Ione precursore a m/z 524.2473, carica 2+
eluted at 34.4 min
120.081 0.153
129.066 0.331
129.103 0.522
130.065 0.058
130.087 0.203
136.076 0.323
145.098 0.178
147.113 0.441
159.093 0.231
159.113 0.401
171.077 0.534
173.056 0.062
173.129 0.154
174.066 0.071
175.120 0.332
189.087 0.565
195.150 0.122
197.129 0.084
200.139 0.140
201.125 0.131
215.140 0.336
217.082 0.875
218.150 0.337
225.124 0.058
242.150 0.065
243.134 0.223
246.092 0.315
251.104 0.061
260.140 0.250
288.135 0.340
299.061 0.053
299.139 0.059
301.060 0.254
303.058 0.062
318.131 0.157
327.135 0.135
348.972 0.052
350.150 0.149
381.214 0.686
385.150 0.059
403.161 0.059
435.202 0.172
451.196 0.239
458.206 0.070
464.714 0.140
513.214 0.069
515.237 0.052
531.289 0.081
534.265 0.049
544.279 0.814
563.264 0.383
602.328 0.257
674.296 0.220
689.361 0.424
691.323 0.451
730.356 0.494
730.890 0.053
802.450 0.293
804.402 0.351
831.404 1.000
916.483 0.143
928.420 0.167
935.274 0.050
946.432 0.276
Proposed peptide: TDTWYYAK [0.99]
Molecular formula: C50H66N10O15; Theoretical neutral mass: 1046.4709 Da; Error: +8.7 ppm; Share of listed intensity explained: 56%; Order taken from the database: none
Peak annotations:
y1: 147.113
y2: 218.150
y3: 381.214
y4: 544.279
y5: 730.356
y6: 831.404
y7: 946.432
b2: 217.082
b3: 318.131
y1-H2O: 129.103
y1-NH3: 130.087
y2-H2O: 200.139
y2-NH3: 201.125
y7-H2O: 928.420
y7-H2O²⁺: 464.714
a2: 189.087
parent-H2O²⁺: 515.237
int. TW-CO: 260.140
int. TW: 288.135
int. YY-CO: 299.139
int. YY: 327.135
int. WY: 350.150
int. DTW-H2O: 385.150
int. DTW: 403.161
int. TWY: 451.196
int. WYY: 513.214
immonium Y: 136.076
immonium W: 159.093

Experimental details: organism=Homo sapiens. Frag. method: HCD.